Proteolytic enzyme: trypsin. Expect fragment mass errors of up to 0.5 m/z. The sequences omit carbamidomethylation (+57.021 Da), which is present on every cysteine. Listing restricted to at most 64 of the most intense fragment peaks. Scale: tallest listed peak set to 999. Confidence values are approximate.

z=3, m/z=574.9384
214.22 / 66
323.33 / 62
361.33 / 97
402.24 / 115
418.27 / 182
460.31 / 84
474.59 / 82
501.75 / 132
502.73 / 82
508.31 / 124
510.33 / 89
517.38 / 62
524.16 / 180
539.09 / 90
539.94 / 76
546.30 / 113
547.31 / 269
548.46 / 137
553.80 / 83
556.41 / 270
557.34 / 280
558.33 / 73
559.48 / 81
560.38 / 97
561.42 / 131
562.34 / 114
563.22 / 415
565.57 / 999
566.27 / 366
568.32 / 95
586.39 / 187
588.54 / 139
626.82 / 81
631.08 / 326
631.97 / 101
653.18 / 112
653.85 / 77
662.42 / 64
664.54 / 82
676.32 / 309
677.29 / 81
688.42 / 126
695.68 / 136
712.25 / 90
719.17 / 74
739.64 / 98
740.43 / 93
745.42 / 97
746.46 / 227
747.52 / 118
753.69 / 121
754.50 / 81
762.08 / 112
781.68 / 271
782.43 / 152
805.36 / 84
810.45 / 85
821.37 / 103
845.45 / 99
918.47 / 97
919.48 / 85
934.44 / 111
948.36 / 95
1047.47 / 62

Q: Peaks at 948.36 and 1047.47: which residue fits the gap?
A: They sit 99.11 apart, and that matches valine (V) (residue mass 99.07).

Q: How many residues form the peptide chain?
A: It contains 14 residues.

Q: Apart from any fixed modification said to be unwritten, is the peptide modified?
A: No, none to report.

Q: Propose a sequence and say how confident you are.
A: WIKFEEDVEEGGER
ID confidence: confident, 99%

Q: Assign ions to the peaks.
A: y3 361.33, y4 418.27, y9^2 510.33, b8^2 524.16, y5 547.31, b4-H2O 557.34, y6 676.32, y6+i 677.29, y12^2 712.25, b7 948.36, b8 1047.47

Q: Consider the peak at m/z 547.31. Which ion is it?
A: m/z 547.31: y5, the last 5 residues (EGGER), charge 1+.

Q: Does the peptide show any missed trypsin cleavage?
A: 1 altogether: after K3.

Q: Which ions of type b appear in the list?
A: b7 and b8.